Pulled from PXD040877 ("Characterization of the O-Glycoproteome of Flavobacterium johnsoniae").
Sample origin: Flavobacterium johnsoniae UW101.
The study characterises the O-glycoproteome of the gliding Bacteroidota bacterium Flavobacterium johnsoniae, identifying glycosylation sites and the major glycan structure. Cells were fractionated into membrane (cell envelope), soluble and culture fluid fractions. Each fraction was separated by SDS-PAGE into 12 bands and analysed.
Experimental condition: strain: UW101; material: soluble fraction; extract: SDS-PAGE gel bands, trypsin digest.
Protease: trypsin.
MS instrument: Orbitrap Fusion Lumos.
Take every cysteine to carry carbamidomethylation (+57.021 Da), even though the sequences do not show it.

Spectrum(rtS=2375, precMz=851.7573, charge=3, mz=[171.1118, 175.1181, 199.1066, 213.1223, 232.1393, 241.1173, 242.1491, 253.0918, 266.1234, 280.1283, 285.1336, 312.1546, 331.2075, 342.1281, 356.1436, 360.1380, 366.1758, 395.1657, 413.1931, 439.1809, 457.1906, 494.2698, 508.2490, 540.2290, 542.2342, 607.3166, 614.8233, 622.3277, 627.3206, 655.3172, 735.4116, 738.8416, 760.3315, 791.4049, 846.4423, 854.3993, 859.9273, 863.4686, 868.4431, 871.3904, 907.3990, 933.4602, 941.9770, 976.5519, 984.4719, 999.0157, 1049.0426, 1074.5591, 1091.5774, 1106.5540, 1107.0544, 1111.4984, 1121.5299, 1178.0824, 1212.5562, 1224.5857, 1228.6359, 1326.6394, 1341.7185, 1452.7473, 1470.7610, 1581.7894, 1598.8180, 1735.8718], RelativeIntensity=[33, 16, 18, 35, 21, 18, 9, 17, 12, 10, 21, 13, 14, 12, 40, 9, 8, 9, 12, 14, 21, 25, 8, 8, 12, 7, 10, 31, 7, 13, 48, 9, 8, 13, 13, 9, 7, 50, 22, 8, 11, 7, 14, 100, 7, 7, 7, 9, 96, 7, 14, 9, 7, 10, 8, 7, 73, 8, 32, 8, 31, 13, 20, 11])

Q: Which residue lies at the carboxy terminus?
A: That is arginine (R).

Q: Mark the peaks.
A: y8+ at 976.55 | y9+ at 1091.58 | y10+ at 1228.64 | y7+ at 863.47 | y6+ at 735.41 | int(PE[Methyl]D) at 356.14 | int(PE[Methyl]-CO) at 213.12 | a2+ at 171.11 | y11+ at 1341.72 | y12+ at 1470.76 | y5+ at 622.33 | y4+ at 494.27 | y14++ at 868.44 | int(FH) at 285.13 | b4+ at 457.19 | y2+ at 232.14 | y13+ at 1598.82 | b2+ at 199.11 | int(PE[Methyl]) at 241.12 | int(HD) at 253.09 | y1+ at 175.12 | y15++ at 941.98 | y3+ at 331.21 | b4-H2O+ at 439.18 | y18++ iso1 at 1107.05 | y13-NH3+ at 1581.79 | y13-NH3++ at 791.40 | y7-NH3+ at 846.44 | int(FHQE) at 542.23 | int(HQ) at 266.12 | int(E[Methyl]DT-H2O) at 342.13 | int(FHQ) at 413.19 | y14+ at 1735.87 | y19++ at 1178.08 | y10++ at 614.82 | int(LQ) at 242.15 | y9-NH3+ at 1074.56 | int(HQE) at 395.17 | int(E[Methyl]DT) at 360.14 | int(HQEL) at 508.25 | b5-H2O+ at 540.23 | b10+ at 1212.56 | y12-H2O+ at 1452.75 | int(LHD) at 366.18 | y17++ at 1049.04 | y18++ at 1106.55 | y14-NH3++ at 859.93 | y15-NH3++ at 933.46

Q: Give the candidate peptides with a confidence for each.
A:
1. TPE[Methyl]DTIFHQELHDLQLQYVGR, probability 90%

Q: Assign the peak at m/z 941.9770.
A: Peak m/z 941.9770 -> y15++: the last 15 residues (FHQELHDLQLQYVGR), charge 2+.